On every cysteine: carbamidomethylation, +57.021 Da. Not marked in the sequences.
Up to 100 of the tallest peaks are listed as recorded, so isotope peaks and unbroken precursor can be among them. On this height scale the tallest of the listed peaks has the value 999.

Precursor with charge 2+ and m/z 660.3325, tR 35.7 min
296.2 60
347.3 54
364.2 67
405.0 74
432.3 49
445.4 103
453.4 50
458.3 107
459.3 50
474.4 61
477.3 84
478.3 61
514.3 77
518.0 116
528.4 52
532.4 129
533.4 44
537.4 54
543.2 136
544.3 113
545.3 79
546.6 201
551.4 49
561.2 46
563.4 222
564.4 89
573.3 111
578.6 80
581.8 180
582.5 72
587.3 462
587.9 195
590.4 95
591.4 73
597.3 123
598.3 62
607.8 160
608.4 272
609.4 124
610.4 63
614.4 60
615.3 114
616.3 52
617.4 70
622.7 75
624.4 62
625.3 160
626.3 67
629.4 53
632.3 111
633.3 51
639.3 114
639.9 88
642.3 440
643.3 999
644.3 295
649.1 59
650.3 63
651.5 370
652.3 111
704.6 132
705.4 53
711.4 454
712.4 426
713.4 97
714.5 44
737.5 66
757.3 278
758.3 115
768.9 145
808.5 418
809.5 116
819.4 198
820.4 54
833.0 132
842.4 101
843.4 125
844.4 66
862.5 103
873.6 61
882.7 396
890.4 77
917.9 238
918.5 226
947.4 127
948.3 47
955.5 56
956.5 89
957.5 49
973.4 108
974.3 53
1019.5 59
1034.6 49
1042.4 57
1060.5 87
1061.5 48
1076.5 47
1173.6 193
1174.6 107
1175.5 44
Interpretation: RWDLADSESLK
Estimated probability: 99%
Close rivals: none found
Modifications: none | Elemental formula: C57H90N16O20 | Calculated mass: 1318.6517 Da | Error: -1.0 ppm | Backbone bonds with an ion: 6 of 10 | Protein: 1,4-alpha-glucan branching enzyme (CHLRE_06g270100v5, A0A2K3DNA7) | Residues: 707-717 | Measured neutral mass: 1318.650 Da
Matched peaks:
347.3 y3
458.3 b3
543.2 a4
563.4 y5
564.4 y5 iso1
587.3 b10^2+
614.4 a5
624.4 b5-H2O
625.3 b5-NH3
626.3 b5-NH3 iso1
642.3 b5
651.5 precursor-H2O^2+
757.3 b6
758.3 b6 iso1
862.5 y8
955.5 b8-H2O
956.5 b8-NH3
957.5 b8-NH3 iso1
973.4 b8
974.3 b8 iso1
1042.4 b9-H2O
1060.5 b9
1061.5 b9 iso1
1173.6 b10
1174.6 b10 iso1

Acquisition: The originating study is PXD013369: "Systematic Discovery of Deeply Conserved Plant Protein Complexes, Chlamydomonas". This sample is of Chlamydomonas reinhardtii origin. The digest was prepared with trypsin. How were the ions fragmented? By CID. MS2 resolution: low (0.5 m/z tolerance).